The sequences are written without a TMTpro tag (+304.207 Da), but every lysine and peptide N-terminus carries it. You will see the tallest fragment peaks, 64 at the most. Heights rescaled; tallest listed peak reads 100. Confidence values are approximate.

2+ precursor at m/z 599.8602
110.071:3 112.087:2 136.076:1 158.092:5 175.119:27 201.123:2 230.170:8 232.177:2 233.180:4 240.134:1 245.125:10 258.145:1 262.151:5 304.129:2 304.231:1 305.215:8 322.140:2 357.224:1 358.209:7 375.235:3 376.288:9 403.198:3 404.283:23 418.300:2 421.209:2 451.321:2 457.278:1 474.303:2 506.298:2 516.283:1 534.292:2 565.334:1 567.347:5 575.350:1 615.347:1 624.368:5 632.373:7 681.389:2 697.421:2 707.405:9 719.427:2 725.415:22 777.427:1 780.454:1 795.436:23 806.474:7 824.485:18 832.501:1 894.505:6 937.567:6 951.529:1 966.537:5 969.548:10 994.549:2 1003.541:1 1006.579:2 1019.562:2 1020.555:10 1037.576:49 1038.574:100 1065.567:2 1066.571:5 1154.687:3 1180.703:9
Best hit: VYGTVLSR
P(correct): 0.99
Chemical formula: C48[13C]7H92N12[15N]2O15
Error: +1.4 ppm
Matched intensity: 48%
Backbone bonds with an ion: 7 of 7
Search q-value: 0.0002
Source protein: Alpha-aminoadipic semialdehyde synthase, mitochondrial (Aass, Q99K67)
Protein's organism: Mus musculus
Measured neutral mass: 1197.706 Da
Residues the ladder does not order: none
Matched peaks: y1 175.119, b1 404.283, y7 795.436, b4 725.415, b5 824.485, y2-NH3 245.125, b4-H2O 707.405, a1 376.288, intact tag 305.215, b5-H2O 806.474, y6 632.373, y3-NH3 358.209, b6 937.567, b2 567.347, b3 624.368, y1-NH3 158.092, y2 262.151, y3 375.235, imm R-NH3 112.087, a4 697.421, YGT internal 322.140, y4 474.303, YGT-H2O internal 304.129, TV internal 201.123, YGTV internal 421.209, y5 575.350, y7-H2O 777.427, GTV-H2O internal 240.134, y6-NH3 615.347, GTV internal 258.145, y4-NH3 457.278, imm Y 136.076, y3-H2O 357.224

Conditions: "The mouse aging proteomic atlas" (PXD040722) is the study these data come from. Sample species: Mus musculus. The sample: strain: C57BL/6J; genotype: wild type; mixed in run: ages 6, 15, 24 and 30 months. Proteolytic enzyme: trypsin. Spectra from Orbitrap Fusion Lumos.